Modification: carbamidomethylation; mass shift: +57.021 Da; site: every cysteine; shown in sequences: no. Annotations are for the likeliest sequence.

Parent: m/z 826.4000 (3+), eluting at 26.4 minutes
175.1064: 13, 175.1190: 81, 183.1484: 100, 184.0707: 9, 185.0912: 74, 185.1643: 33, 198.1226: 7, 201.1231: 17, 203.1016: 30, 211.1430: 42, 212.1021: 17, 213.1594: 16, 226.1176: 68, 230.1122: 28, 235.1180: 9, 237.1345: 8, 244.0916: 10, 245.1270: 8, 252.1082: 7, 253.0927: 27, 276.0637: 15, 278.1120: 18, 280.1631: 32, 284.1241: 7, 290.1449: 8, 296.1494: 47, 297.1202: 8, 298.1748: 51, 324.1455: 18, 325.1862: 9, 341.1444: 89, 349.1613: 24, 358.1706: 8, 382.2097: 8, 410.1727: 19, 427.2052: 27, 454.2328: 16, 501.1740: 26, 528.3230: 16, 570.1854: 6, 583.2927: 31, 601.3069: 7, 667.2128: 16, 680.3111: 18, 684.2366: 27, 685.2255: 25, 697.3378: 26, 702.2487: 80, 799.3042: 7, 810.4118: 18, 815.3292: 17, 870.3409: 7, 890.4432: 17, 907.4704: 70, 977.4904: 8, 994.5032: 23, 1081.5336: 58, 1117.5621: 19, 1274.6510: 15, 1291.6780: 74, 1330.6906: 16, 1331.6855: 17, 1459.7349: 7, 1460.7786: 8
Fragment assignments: 175.1064: a2, 175.1190: y1, 183.1484: internal LP-CO, 185.0912: b2-H2O, 198.1226: internal PQ-CO, 201.1231: internal LS, 203.1016: b2, 211.1430: internal LP, 212.1021: internal NP, 226.1176: internal PQ, 237.1345: internal VH, 244.0916: internal QD, 253.0927: internal HD, 276.0637: internal DC, 290.1449: y2, 298.1748: b3-H2O, 325.1862: internal PLN, 341.1444: internal PQD, 382.2097: internal PLNG, 410.1727: y3-NH3, 427.2052: y3, 454.2328: y8²⁺, 501.1740: internal PQDC, 583.2927: y5, 680.3111: y6-NH3, 697.3378: y6, 702.2487: internal PQDCSN, 810.4118: y7, 890.4432: y8-NH3, 907.4704: y8, 977.4904: y9-NH3, 994.5032: y9, 1081.5336: y10, 1274.6510: y12-NH3, 1291.6780: y12
Sequence: TTLPQDCSNPAPLSSPLNGVHDR isolated at M+1 90%
Intensity explained: 72%; Bonds covered: 11 of 22; Species: Homo sapiens; Residues whose order the peaks leave open: L3-A11, P12-L13, G19-V20

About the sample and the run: Source species: Homo sapiens. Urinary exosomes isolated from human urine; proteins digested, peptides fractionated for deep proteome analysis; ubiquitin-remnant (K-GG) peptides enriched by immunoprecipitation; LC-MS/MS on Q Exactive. Sample details: material: urinary exosomes. Digestion protease: trypsin. How were the ions fragmented? By HCD.